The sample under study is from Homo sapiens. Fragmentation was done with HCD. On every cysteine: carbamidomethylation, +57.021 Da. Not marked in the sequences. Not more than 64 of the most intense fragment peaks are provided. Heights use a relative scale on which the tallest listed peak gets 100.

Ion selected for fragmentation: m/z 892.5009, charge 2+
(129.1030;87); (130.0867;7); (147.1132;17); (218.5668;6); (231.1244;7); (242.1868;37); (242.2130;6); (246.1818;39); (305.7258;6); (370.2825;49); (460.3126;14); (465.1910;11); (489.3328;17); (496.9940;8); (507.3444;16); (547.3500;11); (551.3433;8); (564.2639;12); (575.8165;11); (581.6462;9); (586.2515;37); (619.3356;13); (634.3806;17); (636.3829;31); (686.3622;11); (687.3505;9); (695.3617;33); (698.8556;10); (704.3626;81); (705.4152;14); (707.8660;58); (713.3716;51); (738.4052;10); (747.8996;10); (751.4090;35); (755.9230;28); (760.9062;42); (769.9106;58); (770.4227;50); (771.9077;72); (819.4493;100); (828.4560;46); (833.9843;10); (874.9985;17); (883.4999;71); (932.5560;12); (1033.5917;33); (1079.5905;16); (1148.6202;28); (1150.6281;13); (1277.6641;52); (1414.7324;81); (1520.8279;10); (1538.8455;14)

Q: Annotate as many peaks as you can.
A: 147.1132 is y(1) +K, 246.1818 is y(2) +V, 460.3126 is y(4) +TI, 547.3500 is y(5) +S, 634.3806 is y(6) +S, 705.4152 is y(7) +A, 932.5560 is y(9) +NL, 1033.5917 is y(10) +T, 1148.6202 is y(11) +D, 1277.6641 is y(12) +E, 1414.7324 is y(13) +H, 707.8660 is y(13) 2+, 771.9077 is y(14) 2+ +K, 828.4560 is y(15) 2+ +L, 242.1868 is b(2) +KL, 370.2825 is b(3) +K, 507.3444 is b(4) +H, 636.3829 is b(5) +E, 751.4090 is b(6) +D, 1079.5905 is b(9) +TNL, 1150.6281 is b(10) +A, 575.8165 is b(10) 2+, 619.3356 is b(11) 2+ +S, 713.3716 is b(13) 2+ +ST, 769.9106 is b(14) 2+ +I, 819.4493 is b(15) 2+ +V, 129.1030 is y(1)-H2O, 130.0867 is y(1)-NH3, 698.8556 is y(13)-H2O 2+, 489.3328 is b(4)-H2O, 704.3626 is b(13)-H2O 2+, 1520.8279 is b(14)-H2O, 760.9062 is b(14)-H2O 2+, 883.4999 is parent-H2O 2+

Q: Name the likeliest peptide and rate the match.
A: {"KLKHEDTNLASSTIVK": "99%"}

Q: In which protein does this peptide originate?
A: Beta-arrestin-2 (ARRB2, P32121), residues 293 to 308.

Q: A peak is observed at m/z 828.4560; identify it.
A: m/z 828.4560 is assigned as y(15) 2+, that is, the last 15 residues (LKHEDTNLASSTIVK), charge 2+.

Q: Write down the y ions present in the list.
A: y1, y2, y4, y5, y6, y7, y9, y10, y11, y12, y13, y14 and y15.

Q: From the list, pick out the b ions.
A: b2, b3, b4, b5, b6, b9, b10, b11, b13, b14 and b15.